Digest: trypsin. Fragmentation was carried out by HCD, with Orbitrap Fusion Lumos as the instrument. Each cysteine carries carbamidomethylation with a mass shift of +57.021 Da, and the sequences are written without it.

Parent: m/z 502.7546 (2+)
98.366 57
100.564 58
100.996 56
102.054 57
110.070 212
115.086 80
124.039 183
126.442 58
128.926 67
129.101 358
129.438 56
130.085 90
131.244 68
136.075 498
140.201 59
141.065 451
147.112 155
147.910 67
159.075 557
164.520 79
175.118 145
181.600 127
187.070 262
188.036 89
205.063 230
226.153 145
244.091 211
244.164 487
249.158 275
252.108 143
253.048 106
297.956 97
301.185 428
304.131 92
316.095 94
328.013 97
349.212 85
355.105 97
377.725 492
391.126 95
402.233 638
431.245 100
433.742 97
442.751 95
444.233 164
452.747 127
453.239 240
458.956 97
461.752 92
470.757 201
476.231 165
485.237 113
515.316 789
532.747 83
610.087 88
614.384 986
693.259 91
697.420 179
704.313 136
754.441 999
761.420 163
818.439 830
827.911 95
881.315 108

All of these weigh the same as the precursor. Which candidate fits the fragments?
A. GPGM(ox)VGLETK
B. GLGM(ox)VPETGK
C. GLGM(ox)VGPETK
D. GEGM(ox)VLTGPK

D: GEGM(ox)VLTGPK.

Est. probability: 99%
Marked peaks: [(102.054, "imm E"), (129.101, "y1-H2O"), (130.085, "y1-NH3"), (147.112, "y1"), (159.075, "a2"), (187.070, "b2"), (205.063, "int. GM(ox)"), (226.153, "y2-H2O"), (244.091, "b3"), (244.164, "y2"), (249.158, "y5-H2O^2"), (301.185, "y3"), (304.131, "int. GM(ox)V"), (391.126, "b4"), (402.233, "y4"), (470.757, "prec-CH4SO^2"), (515.316, "y5"), (614.384, "y6"), (697.420, "y7-CH4SO"), (754.441, "y8-CH4SO"), (761.420, "y7"), (818.439, "y8")]